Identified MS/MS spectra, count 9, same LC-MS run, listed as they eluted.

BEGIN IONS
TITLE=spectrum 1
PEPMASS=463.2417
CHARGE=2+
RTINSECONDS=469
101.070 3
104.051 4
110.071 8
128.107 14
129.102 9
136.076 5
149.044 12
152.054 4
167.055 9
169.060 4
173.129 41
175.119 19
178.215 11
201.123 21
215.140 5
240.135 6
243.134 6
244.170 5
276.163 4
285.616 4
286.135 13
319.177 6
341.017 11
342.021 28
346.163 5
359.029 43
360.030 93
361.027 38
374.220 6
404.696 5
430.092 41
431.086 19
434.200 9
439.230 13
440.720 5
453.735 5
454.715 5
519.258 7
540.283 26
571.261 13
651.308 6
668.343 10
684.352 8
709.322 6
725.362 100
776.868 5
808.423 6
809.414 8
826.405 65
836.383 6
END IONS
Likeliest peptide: VTGQTYTR (almost certain, 99%)
Chemical formula: C39H64N12O14 | Monoisotopic mass: 924.4665 Da | Explained intensity: 40% | Bonds covered: 7 of 7 | Observed mass: 924.469 Da | Order taken from the database: none
Annotated peaks: y1 (175.119); y2 (276.163); y3 (439.230); y4 (540.283); y5 (668.343); y6 (725.362); y7 (826.405); b2 (201.123); y5-NH3 (651.308); y7-H2O²⁺ (404.696); b3-H2O (240.135); a2 (173.129); imm(Q) (101.070); imm(Y) (136.076)

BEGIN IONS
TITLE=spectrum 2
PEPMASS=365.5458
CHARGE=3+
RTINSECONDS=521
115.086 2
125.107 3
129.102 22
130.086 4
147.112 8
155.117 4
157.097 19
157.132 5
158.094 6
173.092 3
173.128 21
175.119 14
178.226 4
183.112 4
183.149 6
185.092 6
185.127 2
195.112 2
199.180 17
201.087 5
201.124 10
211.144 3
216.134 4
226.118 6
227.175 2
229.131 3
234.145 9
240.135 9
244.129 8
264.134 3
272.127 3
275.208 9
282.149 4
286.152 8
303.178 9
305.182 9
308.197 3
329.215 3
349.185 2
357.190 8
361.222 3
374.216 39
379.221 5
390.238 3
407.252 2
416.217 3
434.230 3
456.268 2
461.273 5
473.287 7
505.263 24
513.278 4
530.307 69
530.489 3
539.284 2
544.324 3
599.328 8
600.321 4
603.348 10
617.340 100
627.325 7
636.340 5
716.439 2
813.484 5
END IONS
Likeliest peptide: SPPPIAAADKK (highly likely, 90%)
Chemical formula: C49H83N13O15 | Monoisotopic mass: 1093.6132 Da | Explained intensity: 17% | Bonds covered: 8 of 10 | Observed mass: 1093.616 Da | Order taken from the database: S1-P2
Annotated peaks: y1 (147.112); y2 (275.208); y3 (390.238); y4 (461.273); y6 (603.348); y7 (716.439); y8 (813.484); y8²⁺ (407.252); b2 (185.092); b3 (282.149); y1-H2O (129.102); y1-NH3 (130.086); b3-H2O (264.134); a2 (157.097)

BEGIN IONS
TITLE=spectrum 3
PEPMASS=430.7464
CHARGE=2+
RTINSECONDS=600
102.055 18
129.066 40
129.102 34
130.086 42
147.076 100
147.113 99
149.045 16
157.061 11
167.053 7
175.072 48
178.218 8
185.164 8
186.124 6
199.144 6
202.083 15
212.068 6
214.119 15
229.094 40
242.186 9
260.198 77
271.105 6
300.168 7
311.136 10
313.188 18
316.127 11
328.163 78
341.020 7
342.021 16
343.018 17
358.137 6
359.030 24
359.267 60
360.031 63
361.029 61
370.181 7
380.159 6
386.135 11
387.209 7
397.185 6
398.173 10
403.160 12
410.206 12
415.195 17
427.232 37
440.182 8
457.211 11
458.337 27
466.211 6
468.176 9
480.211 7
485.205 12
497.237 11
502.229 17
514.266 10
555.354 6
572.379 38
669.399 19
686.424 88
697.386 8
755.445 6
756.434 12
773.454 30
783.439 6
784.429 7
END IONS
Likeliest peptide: SSNNVVIK (almost certain, 99%)
Chemical formula: C36H65N11O13 | Monoisotopic mass: 859.4763 Da | Explained intensity: 69% | Bonds covered: 7 of 7 | Observed mass: 859.478 Da | Order taken from the database: none
Annotated peaks: y1 (147.113); y2 (260.198); y3 (359.267); y4 (458.337); y5 (572.379); y6 (686.424); y7 (773.454); b2 (175.072); b4 (403.160); b5 (502.229); y1-H2O (129.102); y1-NH3 (130.086); y2-H2O (242.186); y5-NH3 (555.354); y6-NH3 (669.399); y7-H2O (755.445); y7-NH3 (756.434); b2-H2O (157.061); b3-H2O (271.105); b4-NH3 (386.135); b5-NH3 (485.205); a2 (147.076); int NV-CO (186.124); int VV (199.144); int SN (202.083); int NV (214.119); int NN (229.094); int NVV (313.188); int SNN (316.127); int NNV (328.163); int SNNV (415.195); int NNVV (427.232)

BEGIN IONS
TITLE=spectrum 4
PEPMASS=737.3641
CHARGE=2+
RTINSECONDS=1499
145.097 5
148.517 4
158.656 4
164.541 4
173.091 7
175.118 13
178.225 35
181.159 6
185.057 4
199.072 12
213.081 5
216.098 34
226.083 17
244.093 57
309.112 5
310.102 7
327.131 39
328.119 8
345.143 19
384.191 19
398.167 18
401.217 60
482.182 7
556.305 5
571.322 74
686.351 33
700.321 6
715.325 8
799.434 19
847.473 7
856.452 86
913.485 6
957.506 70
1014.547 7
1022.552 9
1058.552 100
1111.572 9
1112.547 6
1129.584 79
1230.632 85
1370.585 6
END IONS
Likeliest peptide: NETATTGLDGLPER (almost certain, 99%)
Chemical formula: C60H100N18O25 | Monoisotopic mass: 1472.7107 Da | Explained intensity: 85% | Bonds covered: 10 of 13 | Observed mass: 1472.714 Da | Order taken from the database: N1-E2, G10-L11, P12-E13
Annotated peaks: y1 (175.118); y3 (401.217); y5 (571.322); y6 (686.351); y7 (799.434); y8 (856.452); y9 (957.506); y10 (1058.552); y11 (1129.584); y12 (1230.632); b2 (244.093); b3 (345.143); y3-NH3 (384.191); y11-H2O (1111.572); y11-NH3 (1112.547); b2-H2O (226.083); b3-H2O (327.131); b3-NH3 (328.119); b4-H2O (398.167); a2 (216.098); int TA-CO (145.097); int TA (173.091)

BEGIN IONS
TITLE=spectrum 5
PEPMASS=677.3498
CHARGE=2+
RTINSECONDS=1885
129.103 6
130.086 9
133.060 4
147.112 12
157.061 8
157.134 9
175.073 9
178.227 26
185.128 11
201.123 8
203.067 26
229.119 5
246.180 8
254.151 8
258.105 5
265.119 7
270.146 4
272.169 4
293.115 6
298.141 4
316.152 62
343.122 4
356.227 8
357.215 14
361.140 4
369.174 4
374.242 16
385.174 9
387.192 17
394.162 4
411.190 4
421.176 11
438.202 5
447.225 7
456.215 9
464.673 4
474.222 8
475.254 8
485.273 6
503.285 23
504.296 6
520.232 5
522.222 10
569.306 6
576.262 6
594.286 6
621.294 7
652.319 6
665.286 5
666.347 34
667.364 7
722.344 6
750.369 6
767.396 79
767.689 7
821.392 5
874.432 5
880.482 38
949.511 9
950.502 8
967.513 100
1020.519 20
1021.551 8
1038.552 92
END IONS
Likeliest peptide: SDIASLTYEQVK (almost certain, 99%)
Chemical formula: C59H96N14O22 | Monoisotopic mass: 1352.6824 Da | Explained intensity: 75% | Bonds covered: 10 of 11 | Observed mass: 1352.685 Da | Order taken from the database: S1-D2
Annotated peaks: y1 (147.112); y2 (246.180); y3 (374.242); y4 (503.285); y5 (666.347); y6 (767.396); y7 (880.482); y8 (967.513); y9 (1038.552); b2 (203.067); b3 (316.152); b4 (387.192); b5 (474.222); y1-H2O (129.103); y1-NH3 (130.086); y3-NH3 (357.215); y4-H2O (485.273); y6-NH3 (750.369); y8-H2O (949.511); y8-H2O²⁺ (475.254); b3-H2O (298.141); b4-H2O (369.174); b5-H2O (456.215); a2 (175.073); int IA-CO (157.134); int IA (185.128); int SL (201.123); int DI (229.119); int TY (265.119); int YE (293.115); int TYE (394.162); int YEQ (421.176); int TYEQ (522.222)

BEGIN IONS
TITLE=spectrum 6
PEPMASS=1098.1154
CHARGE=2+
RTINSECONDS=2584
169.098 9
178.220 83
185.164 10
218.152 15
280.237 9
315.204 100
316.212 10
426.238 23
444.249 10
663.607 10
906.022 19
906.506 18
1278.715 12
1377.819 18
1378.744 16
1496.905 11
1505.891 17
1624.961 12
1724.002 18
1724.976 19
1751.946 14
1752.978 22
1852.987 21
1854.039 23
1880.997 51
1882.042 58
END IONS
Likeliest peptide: VIGDGISANRPVVVQFVEPAK (highly likely, 90%)
Chemical formula: C99H163N27O29 | Monoisotopic mass: 2194.2110 Da | Explained intensity: 45% | Bonds covered: 5 of 20 | Observed mass: 2194.216 Da | Order taken from the database: V1-D4, G5-V13, V14-V17, A20-K21
Annotated peaks: y2 (218.152); y3 (315.204); y4 (444.249); y17²⁺ (906.022); b13 (1278.715); b17 (1751.946); b18 (1880.997); y4-H2O (426.238); a2 (185.164); a17 (1724.002); int PA (169.098)

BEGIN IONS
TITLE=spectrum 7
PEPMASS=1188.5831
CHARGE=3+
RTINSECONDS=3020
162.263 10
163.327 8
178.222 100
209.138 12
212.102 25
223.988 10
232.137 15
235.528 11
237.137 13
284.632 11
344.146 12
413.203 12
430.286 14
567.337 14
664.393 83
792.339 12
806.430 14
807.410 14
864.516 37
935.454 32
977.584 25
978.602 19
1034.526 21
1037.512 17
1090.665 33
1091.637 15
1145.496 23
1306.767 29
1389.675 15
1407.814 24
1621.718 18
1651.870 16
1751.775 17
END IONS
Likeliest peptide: HVGDLGNIEVGDDQTAEYDQTSELISLPHVVGR (highly likely, 90%)
Chemical formula: C152H239N43O56 | Monoisotopic mass: 3562.7176 Da | Explained intensity: 53% | Bonds covered: 14 of 32 | Observed mass: 3562.727 Da | Order taken from the database: H1-V2, G3-I8, G11-A16, E17-Q20, S22-E23, S26-L27, G32-R33
Annotated peaks: y2 (232.137); y4 (430.286); y5 (567.337); y6 (664.393); y8 (864.516); y9 (977.584); y10 (1090.665); y12 (1306.767); y13 (1407.814); b2 (237.137); b8 (806.430); b9 (935.454); b10 (1034.526); b16 (1621.718); a2 (209.138)

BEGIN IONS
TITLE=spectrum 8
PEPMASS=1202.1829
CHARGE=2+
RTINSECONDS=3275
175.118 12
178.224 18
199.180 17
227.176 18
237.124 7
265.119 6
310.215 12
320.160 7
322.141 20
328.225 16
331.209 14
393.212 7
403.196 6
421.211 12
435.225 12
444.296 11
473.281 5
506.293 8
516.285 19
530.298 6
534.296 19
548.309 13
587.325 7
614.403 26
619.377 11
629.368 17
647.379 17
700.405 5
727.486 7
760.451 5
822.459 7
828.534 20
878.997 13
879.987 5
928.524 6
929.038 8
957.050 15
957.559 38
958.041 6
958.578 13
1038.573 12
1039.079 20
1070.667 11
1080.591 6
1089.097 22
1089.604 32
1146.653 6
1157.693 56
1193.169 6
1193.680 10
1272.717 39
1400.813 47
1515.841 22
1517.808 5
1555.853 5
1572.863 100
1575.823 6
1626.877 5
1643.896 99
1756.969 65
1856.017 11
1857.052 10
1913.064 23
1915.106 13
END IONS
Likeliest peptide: LITYGVLAGDKDSIETIGIIGVR (almost certain, 99%)
Chemical formula: C108H183N27O34 | Monoisotopic mass: 2402.3421 Da | Explained intensity: 84% | Bonds covered: 19 of 22 | Observed mass: 2402.351 Da | Order taken from the database: G18-I19, G21-V22
Annotated peaks: y1 (175.118); y3 (331.209); y4 (444.296); y6 (614.403); y7 (727.486); y8 (828.534); y9 (957.559); y10 (1070.667); y11 (1157.693); y12 (1272.717); y13 (1400.813); y14 (1515.841); y15 (1572.863); y16 (1643.896); y16²⁺ (822.459); y17 (1756.969); y17²⁺ (878.997); y18²⁺ (928.524); y19 (1913.064); y19²⁺ (957.050); y20²⁺ (1038.573); y21²⁺ (1089.097); b2 (227.176); b3 (328.225); b5 (548.309); b6 (647.379); b7 (760.451); b15 (1575.823); y15-NH3 (1555.853); y16-NH3 (1626.877); y21-NH3²⁺ (1080.591); b3-H2O (310.215); b4-H2O (473.281); b5-H2O (530.298); b6-H2O (629.368); a2 (199.180); prec-H2O²⁺ (1193.169); prec-NH3²⁺ (1193.680); int TY-CO (237.124); int TY (265.119); int YGV (320.160); int TYG (322.141); int TYGV (421.211); int ITYG (435.225); y20²⁺ 13C (1039.079); y21²⁺ 13C (1089.604)

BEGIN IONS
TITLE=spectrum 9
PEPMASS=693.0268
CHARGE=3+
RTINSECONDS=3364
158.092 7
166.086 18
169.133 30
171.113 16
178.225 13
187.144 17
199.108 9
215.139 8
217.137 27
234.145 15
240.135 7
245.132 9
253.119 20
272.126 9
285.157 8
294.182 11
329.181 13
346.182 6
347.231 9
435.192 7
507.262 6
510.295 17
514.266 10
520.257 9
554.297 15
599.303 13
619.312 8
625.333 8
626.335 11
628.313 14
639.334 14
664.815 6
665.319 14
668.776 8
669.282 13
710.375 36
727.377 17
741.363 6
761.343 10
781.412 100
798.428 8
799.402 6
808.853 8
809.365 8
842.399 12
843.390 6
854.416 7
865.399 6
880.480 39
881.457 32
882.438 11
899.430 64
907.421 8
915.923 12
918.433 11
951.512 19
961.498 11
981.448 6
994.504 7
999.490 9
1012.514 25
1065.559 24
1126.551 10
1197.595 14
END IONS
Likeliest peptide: TPPAFGGIDGVNAVAAEYLSK (almost certain, 99%)
Chemical formula: C94H145N23O30 | Monoisotopic mass: 2076.0528 Da | Explained intensity: 41% | Bonds covered: 12 of 20 | Observed mass: 2076.059 Da | Order taken from the database: T1-P2, P3-F5, I8-V11, S20-K21
Annotated peaks: y2 (234.145); y3 (347.231); y4 (510.295); y5 (639.334); y6 (710.375); y7 (781.412); y8 (880.480); y9 (951.512); y10 (1065.559); b2 (199.108); b5 (514.266); b7 (628.313); b11 (1012.514); b12 (1126.551); b13 (1197.595); b11-H2O (994.504); a2 (171.113); int DGV (272.126); int VNA (285.157)

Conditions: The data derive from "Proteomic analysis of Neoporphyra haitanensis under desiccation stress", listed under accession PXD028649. The origin of the sample is Pyropia haitanensis. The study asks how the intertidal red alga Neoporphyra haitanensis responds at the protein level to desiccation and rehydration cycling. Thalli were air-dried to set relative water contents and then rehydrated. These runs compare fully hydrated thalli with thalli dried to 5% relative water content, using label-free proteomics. Freeze-dried thalli lysed in SDT buffer, acetone-precipitated, trypsin-digested, desalted; peptides fractionated and analysed by nano-LC (Easy-nLC 1200, PepMap C18) MS/MS on an Orbitrap Fusion Lumos; label-free quantification. Conditions of this sample: material: thalli; treatment: desiccation to 5% relative water content. The digestion used trypsin. Setup: Orbitrap Fusion Lumos, HCD.